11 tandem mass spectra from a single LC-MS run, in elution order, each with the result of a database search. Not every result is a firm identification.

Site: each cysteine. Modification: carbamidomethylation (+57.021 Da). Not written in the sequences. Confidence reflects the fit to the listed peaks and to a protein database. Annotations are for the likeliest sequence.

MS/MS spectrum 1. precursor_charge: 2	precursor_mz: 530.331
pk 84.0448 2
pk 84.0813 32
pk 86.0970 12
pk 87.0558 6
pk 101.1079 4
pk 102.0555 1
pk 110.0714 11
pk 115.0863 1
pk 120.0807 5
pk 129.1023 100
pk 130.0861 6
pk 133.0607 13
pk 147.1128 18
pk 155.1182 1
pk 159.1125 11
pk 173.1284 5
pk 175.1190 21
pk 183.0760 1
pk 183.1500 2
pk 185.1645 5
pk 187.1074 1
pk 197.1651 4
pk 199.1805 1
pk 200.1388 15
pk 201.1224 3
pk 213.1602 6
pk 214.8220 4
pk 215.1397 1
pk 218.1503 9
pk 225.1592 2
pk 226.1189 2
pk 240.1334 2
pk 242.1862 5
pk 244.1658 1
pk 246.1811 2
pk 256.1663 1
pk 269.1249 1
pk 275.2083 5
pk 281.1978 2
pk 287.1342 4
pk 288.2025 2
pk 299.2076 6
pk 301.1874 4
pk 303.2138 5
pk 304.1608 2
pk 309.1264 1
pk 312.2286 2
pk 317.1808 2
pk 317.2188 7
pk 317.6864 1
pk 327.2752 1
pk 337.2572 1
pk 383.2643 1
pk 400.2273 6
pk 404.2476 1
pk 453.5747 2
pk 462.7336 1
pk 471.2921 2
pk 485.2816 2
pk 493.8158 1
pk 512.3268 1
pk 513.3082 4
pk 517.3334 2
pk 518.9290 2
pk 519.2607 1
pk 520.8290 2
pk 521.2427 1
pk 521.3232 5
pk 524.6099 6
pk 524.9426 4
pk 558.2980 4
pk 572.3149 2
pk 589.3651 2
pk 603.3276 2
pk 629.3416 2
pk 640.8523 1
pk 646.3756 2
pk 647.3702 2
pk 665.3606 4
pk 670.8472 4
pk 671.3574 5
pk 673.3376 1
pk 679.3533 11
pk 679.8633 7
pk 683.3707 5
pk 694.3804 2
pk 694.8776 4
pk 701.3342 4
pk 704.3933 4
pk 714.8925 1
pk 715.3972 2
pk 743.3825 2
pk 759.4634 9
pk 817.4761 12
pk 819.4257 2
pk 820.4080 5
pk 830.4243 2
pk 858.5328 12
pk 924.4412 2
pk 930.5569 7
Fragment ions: no assignments
Proposed peptides: unassigned

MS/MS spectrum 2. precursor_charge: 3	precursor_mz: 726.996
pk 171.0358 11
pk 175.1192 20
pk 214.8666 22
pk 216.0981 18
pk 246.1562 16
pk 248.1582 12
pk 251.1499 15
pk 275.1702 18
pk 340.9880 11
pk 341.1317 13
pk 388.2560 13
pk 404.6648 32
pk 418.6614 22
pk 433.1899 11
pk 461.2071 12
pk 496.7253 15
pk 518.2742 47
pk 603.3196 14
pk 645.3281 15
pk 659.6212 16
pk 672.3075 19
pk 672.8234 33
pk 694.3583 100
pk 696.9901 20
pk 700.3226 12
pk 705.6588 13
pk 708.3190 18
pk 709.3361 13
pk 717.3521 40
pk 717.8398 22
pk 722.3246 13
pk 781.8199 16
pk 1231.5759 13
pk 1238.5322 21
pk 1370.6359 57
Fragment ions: no assignments
Proposed peptides: unassigned

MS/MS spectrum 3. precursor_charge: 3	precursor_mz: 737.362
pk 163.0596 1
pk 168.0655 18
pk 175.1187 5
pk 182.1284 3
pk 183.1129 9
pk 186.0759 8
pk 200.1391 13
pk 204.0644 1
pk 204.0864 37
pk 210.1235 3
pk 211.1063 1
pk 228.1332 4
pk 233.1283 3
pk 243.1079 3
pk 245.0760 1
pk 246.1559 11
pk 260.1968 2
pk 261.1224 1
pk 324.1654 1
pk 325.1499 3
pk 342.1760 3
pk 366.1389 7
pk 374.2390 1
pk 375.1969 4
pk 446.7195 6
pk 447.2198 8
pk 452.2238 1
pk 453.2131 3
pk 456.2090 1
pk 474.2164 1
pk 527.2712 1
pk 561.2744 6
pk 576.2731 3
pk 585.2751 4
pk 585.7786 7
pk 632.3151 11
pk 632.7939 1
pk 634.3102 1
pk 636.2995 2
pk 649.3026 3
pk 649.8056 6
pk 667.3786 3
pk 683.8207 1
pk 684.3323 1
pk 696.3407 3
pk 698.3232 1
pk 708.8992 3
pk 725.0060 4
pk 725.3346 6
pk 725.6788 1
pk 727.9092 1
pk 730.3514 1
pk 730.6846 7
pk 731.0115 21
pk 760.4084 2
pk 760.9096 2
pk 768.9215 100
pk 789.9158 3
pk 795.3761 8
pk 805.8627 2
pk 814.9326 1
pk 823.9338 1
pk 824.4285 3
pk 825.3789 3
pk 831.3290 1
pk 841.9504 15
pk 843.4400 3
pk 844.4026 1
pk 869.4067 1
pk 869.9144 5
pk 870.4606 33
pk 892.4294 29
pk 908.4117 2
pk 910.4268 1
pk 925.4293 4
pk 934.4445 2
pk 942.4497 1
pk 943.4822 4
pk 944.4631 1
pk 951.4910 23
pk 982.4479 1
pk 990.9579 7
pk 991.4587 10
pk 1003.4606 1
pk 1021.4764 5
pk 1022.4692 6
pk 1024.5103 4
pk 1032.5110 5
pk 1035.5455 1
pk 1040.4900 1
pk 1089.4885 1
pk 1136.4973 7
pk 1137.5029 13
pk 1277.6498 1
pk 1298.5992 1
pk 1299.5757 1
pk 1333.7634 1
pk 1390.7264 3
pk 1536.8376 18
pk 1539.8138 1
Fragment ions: no assignments
Proposed peptides: no reliable match
A peptide near this m/z would explain some peaks: QVNQKDETKDEPYAWEAR (3+), giving 175.1187 -> y1, 228.1332 -> b2, 246.1559 -> y2, 342.1760 -> b3, 375.1969 -> y3, 561.2744 -> y4, 632.3151 -> y5, 795.3761 -> y6, 892.4294 -> y7, 1021.4764 -> y8, 1136.4973 -> y9

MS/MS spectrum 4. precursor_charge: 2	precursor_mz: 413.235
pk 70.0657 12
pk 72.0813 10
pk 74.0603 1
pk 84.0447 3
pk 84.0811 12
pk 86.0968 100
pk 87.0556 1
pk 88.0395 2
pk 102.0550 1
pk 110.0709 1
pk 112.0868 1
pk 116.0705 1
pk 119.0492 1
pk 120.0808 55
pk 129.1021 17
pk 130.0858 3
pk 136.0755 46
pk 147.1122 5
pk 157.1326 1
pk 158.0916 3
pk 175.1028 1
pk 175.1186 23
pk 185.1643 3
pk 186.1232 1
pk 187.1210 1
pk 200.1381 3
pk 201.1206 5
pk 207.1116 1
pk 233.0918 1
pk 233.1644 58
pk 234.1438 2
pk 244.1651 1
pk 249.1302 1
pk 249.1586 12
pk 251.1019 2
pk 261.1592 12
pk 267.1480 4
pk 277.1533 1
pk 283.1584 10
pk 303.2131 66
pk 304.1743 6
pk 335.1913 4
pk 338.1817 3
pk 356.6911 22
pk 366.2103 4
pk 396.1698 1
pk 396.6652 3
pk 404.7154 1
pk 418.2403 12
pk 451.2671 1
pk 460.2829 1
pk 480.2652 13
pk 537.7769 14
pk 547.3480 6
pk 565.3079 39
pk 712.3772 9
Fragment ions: no assignments
Proposed peptides: unidentified

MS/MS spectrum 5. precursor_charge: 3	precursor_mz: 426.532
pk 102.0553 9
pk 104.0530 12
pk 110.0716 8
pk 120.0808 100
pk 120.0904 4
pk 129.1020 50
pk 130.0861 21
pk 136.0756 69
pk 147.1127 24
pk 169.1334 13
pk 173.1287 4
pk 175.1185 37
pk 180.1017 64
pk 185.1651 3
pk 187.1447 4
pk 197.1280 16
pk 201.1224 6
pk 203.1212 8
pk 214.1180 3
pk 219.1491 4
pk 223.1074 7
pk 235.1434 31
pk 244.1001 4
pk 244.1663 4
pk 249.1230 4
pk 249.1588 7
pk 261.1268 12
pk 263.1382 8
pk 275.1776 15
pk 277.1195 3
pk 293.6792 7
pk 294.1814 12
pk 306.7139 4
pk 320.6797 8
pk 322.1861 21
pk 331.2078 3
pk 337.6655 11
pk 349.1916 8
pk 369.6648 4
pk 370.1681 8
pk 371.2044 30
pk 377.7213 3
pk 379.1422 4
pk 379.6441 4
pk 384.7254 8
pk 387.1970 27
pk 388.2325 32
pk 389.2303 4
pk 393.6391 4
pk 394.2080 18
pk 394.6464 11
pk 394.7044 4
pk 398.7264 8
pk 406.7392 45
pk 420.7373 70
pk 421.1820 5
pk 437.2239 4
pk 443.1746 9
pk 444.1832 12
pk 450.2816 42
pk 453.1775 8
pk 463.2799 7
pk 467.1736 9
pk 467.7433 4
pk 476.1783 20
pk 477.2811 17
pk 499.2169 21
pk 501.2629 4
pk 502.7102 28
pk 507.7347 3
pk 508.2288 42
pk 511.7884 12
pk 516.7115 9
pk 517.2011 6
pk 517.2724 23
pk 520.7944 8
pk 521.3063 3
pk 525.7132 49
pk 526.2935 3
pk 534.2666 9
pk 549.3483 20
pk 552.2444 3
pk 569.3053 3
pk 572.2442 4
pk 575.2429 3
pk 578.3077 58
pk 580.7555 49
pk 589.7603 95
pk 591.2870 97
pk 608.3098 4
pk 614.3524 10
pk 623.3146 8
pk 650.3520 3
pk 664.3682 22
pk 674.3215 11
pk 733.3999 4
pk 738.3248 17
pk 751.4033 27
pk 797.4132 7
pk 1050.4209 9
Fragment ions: no assignments
Proposed peptides: unidentified

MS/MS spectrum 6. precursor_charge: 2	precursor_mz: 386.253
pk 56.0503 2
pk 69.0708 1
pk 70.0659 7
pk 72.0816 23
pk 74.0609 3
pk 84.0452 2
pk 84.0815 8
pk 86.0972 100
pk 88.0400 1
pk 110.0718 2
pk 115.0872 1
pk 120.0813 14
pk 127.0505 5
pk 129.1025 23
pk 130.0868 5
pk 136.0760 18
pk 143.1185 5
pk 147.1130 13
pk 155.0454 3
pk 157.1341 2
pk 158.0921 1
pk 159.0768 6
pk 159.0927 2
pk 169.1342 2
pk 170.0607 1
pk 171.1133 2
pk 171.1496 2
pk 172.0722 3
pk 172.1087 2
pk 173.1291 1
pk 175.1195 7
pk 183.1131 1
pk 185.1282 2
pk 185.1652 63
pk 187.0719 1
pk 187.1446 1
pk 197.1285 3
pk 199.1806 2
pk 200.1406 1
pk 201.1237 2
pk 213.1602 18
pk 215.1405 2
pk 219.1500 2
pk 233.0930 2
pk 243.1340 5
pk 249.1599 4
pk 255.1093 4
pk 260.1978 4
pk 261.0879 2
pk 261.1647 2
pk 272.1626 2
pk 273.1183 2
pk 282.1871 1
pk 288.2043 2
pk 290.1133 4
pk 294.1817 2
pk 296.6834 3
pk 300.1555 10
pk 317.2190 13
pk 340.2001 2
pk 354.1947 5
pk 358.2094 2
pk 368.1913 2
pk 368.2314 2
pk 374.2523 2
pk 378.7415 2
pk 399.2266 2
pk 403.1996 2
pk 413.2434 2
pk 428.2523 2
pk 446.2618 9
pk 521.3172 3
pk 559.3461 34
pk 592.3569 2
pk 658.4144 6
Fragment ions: 147.1130 -> y1, 260.1978 -> y2, 317.2190 -> y3, 446.2618 -> y4, 559.3461 -> y5, 658.4144 -> y6, 213.1602 -> b2, 129.1025 -> y1-18, 130.0868 -> y1-17, 428.2523 -> y4-18, 185.1652 -> a2, 143.1185 -> int(GI-28), 159.0768 -> int(EG-28), 171.1133 -> int(GI), 187.0719 -> int(EG), 215.1405 -> int(IE-28), 243.1340 -> int(IE), 300.1555 -> int(IEG), 399.2266 -> int(VIEG), 413.2434 -> int(IEGI), 72.0816 -> V immonium, 84.0452 -> E-18 immonium, 84.0815 -> K-17 immonium, 86.0972 -> L/I immonium
Proposed peptides:
1. LVIEGIK (95%)

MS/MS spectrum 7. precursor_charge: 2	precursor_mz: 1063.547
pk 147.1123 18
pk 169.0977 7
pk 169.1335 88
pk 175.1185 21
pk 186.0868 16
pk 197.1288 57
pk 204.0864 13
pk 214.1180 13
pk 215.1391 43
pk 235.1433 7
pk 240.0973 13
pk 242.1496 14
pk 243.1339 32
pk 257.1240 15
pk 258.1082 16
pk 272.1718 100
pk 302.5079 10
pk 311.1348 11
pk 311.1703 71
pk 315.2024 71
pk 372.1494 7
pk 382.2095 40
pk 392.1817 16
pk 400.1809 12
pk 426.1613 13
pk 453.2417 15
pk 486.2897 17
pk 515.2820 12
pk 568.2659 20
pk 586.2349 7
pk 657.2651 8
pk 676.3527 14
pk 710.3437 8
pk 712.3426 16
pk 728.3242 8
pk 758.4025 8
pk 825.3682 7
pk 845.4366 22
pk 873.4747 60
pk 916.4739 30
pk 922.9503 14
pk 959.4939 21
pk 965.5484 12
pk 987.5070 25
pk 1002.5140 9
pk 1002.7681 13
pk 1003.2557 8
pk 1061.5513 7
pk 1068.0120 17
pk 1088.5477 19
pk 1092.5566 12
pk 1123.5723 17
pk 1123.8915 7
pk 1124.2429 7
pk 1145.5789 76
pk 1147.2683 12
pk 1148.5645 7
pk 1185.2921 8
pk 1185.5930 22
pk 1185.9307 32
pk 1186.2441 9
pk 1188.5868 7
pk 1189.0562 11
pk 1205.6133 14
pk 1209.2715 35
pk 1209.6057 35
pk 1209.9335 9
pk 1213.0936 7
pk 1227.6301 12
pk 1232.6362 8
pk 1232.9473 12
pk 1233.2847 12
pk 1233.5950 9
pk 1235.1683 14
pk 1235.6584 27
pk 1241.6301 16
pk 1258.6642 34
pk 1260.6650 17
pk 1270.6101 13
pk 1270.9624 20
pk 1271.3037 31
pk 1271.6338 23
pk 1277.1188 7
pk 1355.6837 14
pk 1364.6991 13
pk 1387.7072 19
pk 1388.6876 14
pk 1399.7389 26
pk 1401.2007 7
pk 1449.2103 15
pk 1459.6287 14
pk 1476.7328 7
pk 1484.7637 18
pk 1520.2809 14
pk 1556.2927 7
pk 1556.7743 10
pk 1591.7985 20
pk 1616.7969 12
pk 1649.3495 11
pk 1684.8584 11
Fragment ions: no assignments
Proposed peptides: unidentified

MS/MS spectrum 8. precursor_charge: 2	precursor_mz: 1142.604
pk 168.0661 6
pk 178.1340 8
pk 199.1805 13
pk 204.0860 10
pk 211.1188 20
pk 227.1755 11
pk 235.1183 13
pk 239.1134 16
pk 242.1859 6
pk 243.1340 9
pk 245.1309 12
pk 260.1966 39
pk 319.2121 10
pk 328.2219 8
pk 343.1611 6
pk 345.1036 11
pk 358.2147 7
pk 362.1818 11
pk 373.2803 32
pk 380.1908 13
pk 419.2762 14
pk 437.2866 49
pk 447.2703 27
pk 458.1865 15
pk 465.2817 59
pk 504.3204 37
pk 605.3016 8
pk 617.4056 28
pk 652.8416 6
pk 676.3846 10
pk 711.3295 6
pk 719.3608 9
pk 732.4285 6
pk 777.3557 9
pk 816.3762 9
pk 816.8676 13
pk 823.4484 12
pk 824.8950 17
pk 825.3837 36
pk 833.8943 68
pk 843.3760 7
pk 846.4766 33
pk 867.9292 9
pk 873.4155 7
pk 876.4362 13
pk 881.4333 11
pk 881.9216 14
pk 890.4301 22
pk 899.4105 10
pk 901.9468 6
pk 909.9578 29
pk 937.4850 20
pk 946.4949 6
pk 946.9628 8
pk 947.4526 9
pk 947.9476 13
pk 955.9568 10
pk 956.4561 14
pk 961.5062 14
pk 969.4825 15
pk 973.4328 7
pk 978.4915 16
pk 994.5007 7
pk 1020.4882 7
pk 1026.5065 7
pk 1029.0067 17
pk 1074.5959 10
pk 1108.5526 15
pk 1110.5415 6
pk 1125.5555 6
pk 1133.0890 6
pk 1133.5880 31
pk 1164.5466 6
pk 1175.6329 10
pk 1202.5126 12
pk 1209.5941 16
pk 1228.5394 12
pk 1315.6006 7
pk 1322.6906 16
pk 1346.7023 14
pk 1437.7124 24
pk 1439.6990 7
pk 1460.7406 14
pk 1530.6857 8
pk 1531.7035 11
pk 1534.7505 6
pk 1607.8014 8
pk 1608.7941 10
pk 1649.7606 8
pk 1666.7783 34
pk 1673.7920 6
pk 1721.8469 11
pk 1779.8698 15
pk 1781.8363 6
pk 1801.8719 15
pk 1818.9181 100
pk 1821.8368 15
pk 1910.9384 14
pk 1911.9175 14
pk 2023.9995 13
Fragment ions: no assignments
Proposed peptides: unassigned
A peptide near this m/z would explain some peaks: IITHPNFNGNTLDNDIMLIK (2+), giving 227.1755 -> b2, 260.1966 -> y2, 328.2219 -> b3, 373.2803 -> y3, 465.2817 -> b4, 504.3204 -> y4, 617.4056 -> y5, 732.4285 -> y6, 823.4484 -> b7, 846.4766 -> y7, 937.4850 -> b8, 961.5062 -> y8, 1108.5526 -> b10, 1175.6329 -> y10, 1209.5941 -> b11, 1322.6906 -> b12, 1346.7023 -> y12, 1437.7124 -> b13, 1460.7406 -> y13, 1607.8014 -> y14, 1666.7783 -> b15, 1721.8469 -> y15, 1779.8698 -> b16, 2023.9995 -> b18

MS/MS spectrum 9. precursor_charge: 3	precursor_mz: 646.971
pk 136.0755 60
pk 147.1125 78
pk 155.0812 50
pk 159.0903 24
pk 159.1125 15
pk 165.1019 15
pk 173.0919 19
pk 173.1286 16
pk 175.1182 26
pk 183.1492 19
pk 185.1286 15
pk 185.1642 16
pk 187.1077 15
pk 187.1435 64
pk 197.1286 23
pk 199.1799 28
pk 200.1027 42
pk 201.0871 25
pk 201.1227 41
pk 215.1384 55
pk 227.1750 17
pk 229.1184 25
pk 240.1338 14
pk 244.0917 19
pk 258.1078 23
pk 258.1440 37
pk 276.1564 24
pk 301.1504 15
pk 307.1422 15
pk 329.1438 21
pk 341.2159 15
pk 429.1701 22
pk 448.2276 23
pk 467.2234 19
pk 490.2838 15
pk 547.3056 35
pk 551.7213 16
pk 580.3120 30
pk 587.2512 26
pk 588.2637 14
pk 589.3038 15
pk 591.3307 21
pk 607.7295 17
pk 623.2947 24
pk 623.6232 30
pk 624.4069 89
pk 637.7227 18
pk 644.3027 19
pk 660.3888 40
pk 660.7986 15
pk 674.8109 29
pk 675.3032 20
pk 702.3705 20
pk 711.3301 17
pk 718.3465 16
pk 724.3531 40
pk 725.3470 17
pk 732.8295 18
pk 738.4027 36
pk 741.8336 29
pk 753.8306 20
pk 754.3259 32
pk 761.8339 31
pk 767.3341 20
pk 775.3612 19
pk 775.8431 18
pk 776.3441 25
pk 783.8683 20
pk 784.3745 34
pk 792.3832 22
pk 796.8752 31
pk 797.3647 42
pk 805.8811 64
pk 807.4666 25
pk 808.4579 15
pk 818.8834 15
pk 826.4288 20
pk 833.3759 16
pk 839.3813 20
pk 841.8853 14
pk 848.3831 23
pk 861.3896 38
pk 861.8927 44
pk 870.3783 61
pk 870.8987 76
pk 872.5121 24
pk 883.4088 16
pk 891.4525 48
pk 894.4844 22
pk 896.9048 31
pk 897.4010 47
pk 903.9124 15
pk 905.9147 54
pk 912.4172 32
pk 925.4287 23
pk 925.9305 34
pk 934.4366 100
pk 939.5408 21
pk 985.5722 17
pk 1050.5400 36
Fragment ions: no assignments
Proposed peptides: no peptide assigned

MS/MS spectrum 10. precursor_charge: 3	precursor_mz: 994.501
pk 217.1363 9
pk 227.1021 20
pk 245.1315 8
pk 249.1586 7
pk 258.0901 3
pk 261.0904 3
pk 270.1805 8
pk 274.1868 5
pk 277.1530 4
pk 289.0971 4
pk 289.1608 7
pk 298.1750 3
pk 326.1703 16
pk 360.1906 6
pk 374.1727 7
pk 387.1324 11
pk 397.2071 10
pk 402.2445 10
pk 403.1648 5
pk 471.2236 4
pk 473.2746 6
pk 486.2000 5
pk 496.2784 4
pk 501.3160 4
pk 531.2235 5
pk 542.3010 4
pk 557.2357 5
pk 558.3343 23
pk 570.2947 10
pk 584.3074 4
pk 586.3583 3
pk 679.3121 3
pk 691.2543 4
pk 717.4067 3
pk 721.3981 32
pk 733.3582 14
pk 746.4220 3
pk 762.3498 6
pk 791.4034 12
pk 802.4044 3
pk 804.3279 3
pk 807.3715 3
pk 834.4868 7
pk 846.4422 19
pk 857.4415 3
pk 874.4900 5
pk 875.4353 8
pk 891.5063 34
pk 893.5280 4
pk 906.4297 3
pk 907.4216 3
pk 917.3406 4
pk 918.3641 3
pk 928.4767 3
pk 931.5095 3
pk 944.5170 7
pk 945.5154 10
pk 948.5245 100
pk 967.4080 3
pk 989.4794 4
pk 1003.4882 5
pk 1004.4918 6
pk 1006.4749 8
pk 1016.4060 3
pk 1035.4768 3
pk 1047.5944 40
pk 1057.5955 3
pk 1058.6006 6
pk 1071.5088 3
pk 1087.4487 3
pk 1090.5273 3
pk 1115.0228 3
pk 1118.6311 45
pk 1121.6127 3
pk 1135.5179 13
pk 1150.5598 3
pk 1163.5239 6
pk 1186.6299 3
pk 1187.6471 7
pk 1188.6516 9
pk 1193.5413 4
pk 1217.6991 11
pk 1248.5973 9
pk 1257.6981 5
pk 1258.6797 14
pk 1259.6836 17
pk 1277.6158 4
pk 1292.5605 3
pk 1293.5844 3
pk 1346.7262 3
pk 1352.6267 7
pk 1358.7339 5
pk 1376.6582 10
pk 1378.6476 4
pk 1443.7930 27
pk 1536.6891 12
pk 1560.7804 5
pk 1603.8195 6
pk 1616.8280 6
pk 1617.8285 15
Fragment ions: no assignments
Proposed peptides: not identified
A peptide near this m/z would explain some peaks: LMEPVYLCEIQCPEVAVGGIYGVLNR (3+), giving 245.1315 -> b2, 289.1608 -> y2, 374.1727 -> b3, 402.2445 -> y3, 471.2236 -> b4, 501.3160 -> y4, 558.3343 -> y5, 570.2947 -> b5, 721.3981 -> y6, 733.3582 -> b6, 834.4868 -> y7, 846.4422 -> b7, 891.5063 -> y8, 948.5245 -> y9, 1006.4749 -> b8, 1047.5944 -> y10, 1118.6311 -> y11, 1135.5179 -> b9, 1217.6991 -> y12, 1248.5973 -> b10, 1376.6582 -> b11, 1443.7930 -> y14, 1536.6891 -> b12, 1603.8195 -> y15

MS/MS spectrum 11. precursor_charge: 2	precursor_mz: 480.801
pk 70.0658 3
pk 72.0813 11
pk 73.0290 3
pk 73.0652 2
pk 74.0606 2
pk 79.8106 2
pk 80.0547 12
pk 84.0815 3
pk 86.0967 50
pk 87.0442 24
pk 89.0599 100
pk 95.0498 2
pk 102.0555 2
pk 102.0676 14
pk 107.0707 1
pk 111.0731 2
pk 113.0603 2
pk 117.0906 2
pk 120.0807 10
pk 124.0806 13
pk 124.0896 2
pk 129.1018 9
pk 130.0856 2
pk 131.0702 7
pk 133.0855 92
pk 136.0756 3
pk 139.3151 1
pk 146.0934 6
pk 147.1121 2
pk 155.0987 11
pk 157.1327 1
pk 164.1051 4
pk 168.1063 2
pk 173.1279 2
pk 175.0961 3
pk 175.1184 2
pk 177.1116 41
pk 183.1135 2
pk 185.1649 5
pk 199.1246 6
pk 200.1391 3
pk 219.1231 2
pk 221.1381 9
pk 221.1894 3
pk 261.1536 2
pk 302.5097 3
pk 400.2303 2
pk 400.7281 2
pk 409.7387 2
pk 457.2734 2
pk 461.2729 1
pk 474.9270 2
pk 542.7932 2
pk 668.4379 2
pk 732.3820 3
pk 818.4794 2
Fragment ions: no assignments
Proposed peptides: no confident match

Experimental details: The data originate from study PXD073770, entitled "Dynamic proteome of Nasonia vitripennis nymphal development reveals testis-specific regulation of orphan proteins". Biological source: Nasonia vitripennis. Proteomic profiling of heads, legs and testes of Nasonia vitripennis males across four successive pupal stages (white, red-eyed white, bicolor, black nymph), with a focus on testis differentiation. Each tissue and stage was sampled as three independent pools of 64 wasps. Enzyme used for proteolysis: trypsin. Instrument used: Q Exactive HF.